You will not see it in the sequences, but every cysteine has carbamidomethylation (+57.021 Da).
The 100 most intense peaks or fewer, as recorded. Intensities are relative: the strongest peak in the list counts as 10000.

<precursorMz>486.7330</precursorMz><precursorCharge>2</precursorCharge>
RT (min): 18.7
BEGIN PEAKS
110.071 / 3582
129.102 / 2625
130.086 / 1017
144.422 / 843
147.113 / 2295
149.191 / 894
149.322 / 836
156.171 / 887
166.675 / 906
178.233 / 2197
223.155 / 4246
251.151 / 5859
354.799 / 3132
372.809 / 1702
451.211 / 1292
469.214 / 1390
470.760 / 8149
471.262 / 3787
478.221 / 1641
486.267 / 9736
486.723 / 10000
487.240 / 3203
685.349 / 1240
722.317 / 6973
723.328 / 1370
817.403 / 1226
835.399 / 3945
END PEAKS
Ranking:
1) HLSMENNK - very strong
Modifications: none
Molecular formula: C39H65N13O14S
Calculated monoisotopic mass: 971.4495 Da
Intensity explained: 39%
Neutral mass: 971.451 Da
Residues whose order the peaks leave open: S3-N7
Assigned peaks:
ion	m/z
y1	147.113
y6	722.317
y7	835.399
b2	251.151
y1-H2O	129.102
y1-NH3	130.086
b4-H2O	451.211
a2	223.155
precursor-NH3 2+	478.221
imm H	110.071

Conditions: Proteins were subjected to digestion with trypsin. Setup: Orbitrap Fusion Lumos, HCD.